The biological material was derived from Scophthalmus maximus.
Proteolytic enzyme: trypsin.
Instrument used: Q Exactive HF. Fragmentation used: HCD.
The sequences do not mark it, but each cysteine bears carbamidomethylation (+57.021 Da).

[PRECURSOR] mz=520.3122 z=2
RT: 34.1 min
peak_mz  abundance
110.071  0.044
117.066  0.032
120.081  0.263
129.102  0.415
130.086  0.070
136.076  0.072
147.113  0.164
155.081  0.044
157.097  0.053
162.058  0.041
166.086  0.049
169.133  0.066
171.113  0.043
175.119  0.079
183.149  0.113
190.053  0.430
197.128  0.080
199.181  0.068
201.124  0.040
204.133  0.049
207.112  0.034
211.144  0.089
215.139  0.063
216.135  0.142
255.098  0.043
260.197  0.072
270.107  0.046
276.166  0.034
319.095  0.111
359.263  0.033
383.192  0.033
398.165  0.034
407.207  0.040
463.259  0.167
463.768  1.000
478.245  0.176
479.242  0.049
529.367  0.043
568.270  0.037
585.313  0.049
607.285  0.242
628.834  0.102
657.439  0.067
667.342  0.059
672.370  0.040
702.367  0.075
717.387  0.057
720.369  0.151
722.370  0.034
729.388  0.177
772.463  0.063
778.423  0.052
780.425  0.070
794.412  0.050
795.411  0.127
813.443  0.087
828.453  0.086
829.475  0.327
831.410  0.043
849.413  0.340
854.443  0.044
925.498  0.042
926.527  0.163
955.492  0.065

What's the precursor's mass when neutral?
With 1.00728 as the proton mass, (m/z − 1.00728) × 2 = 1038.610 Da.

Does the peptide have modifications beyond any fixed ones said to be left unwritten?
Modifications to report: none.

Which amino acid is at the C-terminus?
K (lysine).

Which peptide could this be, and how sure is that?
LPGDQGLVLK
Probability correct: 0.99

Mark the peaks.
ion	m/z
y1-H2O	129.10
y1-NH3	130.09
y1	147.11
a2	183.15
b2	211.14
y2	260.20
internal PGD	270.11
y3	359.26
b4	383.19
internal PGDQ	398.17
y9^2	463.77
y5	529.37
b6	568.27
y7	772.46
b8	780.43
y8	829.48
y9	926.53

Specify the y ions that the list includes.
y1, y2, y3, y5, y7, y8 and y9.

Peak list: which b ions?
b2, b4, b6 and b8.